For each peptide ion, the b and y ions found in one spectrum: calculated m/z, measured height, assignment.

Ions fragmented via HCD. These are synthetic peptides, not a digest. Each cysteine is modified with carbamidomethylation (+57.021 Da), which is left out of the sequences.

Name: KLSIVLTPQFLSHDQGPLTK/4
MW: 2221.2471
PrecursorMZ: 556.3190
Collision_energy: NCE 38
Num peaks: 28
147.113 36 y1
242.186 11 b2
248.160 52 y2
271.189 2 b5²⁺
329.218 8 b3
361.245 5 y3
378.255 7 b7²⁺
442.302 38 b4
448.235 20 y8²⁺
458.297 19 y4
489.925 43 y13³⁺
491.751 28 y9²⁺
515.319 30 y5
541.371 100 b5
548.293 15 y10²⁺
621.828 46 y11²⁺
643.377 24 y6
654.455 68 b6
685.857 13 y12²⁺
734.383 49 y13²⁺
755.503 15 b7
758.404 40 y7
784.907 4 y14²⁺
895.463 21 y8
982.495 42 y9
1095.579 18 y10
1242.648 21 y11
1370.706 3 y12

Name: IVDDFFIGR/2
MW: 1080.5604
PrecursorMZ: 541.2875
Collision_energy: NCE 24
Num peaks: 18
175.119 1 y1
213.160 48 b2
232.140 8 y2
320.184 1 y5²⁺
328.187 6 b3
345.224 6 y3
377.698 1 y6²⁺
435.211 1 y7²⁺
443.214 4 b4
484.745 3 y8²⁺
492.293 13 y4
590.282 1 b5
639.361 10 y5
737.350 2 b6
754.388 11 y6
850.435 1 b7
869.415 100 y7
968.484 15 y8

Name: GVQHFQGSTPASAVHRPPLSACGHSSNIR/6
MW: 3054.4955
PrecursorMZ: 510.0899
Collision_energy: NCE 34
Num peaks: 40
157.097 27 b2
175.119 16 y1
288.203 2 y2
357.188 17 y6²⁺
385.699 10 y7²⁺
401.196 4 y11³⁺
402.246 4 y3
422.215 7 b4
465.714 14 y8²⁺
465.898 3 y13³⁺
489.278 19 y4
501.233 10 y9²⁺
502.248 4 b15³⁺
517.932 10 y14³⁺
544.749 9 y10²⁺
563.618 59 y15³⁺
569.283 7 b5
576.310 55 y5
596.641 38 y16³⁺
599.286 4 b12²⁺
620.320 37 y17³⁺
649.331 100 y18³⁺
649.817 6 y12²⁺
673.010 59 y19³⁺
697.342 4 b6
698.344 38 y13²⁺
705.361 55 y20³⁺
713.369 12 y6
754.363 5 b7
770.390 18 y7
776.394 14 y14²⁺
841.395 4 b8
844.924 38 y15²⁺
894.458 17 y16²⁺
929.976 9 y17²⁺
973.492 17 y18²⁺
1001.458 5 y9
1009.011 9 y19²⁺
1088.490 5 y10
1395.680 4 y13

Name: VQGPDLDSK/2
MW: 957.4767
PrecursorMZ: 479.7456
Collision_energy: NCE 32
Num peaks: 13
147.113 37 y1
228.134 39 b2
234.145 23 y2
285.156 3 b3
337.671 5 y6²⁺
349.172 12 y3
366.182 2 y7²⁺
430.211 4 y8²⁺
462.256 11 y4
577.283 5 y5
674.336 13 y6
731.357 100 y7
859.416 4 y8

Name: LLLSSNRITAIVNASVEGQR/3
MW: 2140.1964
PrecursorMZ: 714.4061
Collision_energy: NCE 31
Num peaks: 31
175.119 12 y1
227.175 58 b2
303.178 3 y2
340.259 5 b3
360.199 22 y3
392.737 2 b7²⁺
427.292 5 b4
489.242 29 y4
499.803 4 b9²⁺
535.322 23 b10²⁺
588.310 24 y5
591.864 7 b11²⁺
675.342 71 y6
733.938 11 b14²⁺
746.379 38 y7
784.468 5 b7
814.447 2 y15²⁺
857.963 15 y16²⁺
860.422 99 y8
897.552 5 b8
901.479 50 y17²⁺
958.021 100 y18²⁺
959.490 39 y9
998.599 7 b9
1014.563 11 y19²⁺
1069.636 47 b10
1072.575 5 y10
1143.612 4 y11
1182.720 36 b11
1244.659 2 y12
1281.789 9 b12

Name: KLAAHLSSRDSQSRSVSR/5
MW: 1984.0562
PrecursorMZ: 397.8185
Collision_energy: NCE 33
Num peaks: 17
175.119 69 y1
202.122 3 y5³⁺
212.139 5 b6³⁺
262.151 24 y2
346.196 8 y6²⁺
361.219 3 y3
410.225 9 y7²⁺
422.217 10 y11³⁺
448.251 12 y4
451.227 80 y12³⁺
453.741 63 y8²⁺
461.244 5 b13³⁺
488.922 100 y13³⁺
511.255 5 y9²⁺
534.608 37 y14³⁺
558.287 50 y15³⁺
581.966 60 y16³⁺